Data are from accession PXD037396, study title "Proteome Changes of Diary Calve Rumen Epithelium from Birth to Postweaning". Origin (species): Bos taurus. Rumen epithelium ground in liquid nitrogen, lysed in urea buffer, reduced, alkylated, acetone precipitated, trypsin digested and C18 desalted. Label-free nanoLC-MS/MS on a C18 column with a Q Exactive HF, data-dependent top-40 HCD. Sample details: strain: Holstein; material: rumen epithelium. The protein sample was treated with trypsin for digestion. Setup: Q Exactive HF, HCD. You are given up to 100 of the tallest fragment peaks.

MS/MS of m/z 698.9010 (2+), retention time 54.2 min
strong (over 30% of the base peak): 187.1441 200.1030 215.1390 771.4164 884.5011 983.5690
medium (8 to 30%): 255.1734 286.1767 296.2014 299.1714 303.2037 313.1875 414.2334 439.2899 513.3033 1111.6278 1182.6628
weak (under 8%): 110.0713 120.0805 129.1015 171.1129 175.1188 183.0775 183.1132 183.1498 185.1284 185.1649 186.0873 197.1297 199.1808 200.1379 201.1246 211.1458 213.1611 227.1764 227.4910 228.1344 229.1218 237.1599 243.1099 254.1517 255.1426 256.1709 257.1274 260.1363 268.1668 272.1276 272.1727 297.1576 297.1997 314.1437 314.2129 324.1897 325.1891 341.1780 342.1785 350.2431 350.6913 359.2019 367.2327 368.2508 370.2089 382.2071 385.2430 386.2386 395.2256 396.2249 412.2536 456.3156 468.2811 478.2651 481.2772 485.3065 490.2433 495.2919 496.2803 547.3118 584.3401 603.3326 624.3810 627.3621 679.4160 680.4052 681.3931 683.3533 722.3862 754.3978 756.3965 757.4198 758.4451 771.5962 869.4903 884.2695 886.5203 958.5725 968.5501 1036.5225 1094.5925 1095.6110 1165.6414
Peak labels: y1 = 175.12 | y2 = 272.17 | y3 = 359.20 | y4 = 490.24 | y5 = 603.33 | y6 2+ = 350.69 | y7 = 771.42 | y8 = 884.50 | y9 = 983.57 | y10 = 1111.63 | y11 = 1182.66 | b2 = 215.14 | b3 = 286.18 | b4 = 414.23 | b5 = 513.30 | y2-NH3 = 255.14 | y3-NH3 = 342.18 | y6-NH3 = 683.35 | y7-NH3 = 754.40 | y10-NH3 = 1094.59 | y10-H2O 2+ = 547.31 | y11-NH3 = 1165.64 | b2-H2O = 197.13 | b3-H2O = 268.17 | b4-H2O = 396.22 | b5-H2O = 495.29 | b5-NH3 = 496.28 | b7-H2O = 679.42 | a2 = 187.14 | a4 = 386.24 | a5 = 485.31 | PL-CO internal = 183.15 | LA internal = 185.13 | VL-CO internal = 185.16 | AQ internal = 200.10 | QV-CO internal = 200.14 | PL internal = 211.15 | VL internal = 213.16 | QV internal = 228.13 | AQV internal = 299.17 | LAQ internal = 313.19 | LAQV internal = 412.25
Proposed sequence: TLAQVLAPLMSPR
How sure: 99%
PTMs: none; Elemental formula: C62H109N17O17S; Mass error: -2.4 ppm; Backbone bonds with an ion: 11 of 12; Source protein: Sepiapterin reductase (SPR, Q17QK8); Location: 28-40; Measured neutral mass: 1395.787 Da; Residues the ladder does not order: T1-L2